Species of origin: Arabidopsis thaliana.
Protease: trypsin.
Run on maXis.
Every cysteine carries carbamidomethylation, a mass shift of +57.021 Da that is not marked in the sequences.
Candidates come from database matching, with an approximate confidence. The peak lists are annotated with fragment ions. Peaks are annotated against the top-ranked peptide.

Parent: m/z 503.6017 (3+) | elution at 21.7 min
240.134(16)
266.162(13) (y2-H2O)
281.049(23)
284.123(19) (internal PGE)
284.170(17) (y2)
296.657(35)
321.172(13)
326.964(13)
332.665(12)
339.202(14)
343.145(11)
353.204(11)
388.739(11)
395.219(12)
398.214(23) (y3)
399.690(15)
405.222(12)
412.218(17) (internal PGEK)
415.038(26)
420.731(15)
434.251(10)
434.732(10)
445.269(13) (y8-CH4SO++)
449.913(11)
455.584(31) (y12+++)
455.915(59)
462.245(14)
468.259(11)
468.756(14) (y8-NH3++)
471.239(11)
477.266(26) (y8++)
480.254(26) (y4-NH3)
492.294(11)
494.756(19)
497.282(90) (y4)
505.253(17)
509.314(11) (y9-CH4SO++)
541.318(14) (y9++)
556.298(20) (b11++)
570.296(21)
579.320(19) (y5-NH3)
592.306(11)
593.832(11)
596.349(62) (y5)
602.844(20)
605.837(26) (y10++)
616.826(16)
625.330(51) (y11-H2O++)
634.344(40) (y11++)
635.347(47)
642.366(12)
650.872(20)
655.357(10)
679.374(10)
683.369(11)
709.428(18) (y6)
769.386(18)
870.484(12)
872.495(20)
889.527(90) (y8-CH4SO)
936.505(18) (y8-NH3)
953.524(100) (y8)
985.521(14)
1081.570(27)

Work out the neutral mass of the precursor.
Taking the proton mass 1.00728 off the m/z and then multiplying by 3 gives 1507.783 Da.

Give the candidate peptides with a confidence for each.
#1 SGPGEKPM[Oxidation]IVVNHK (high)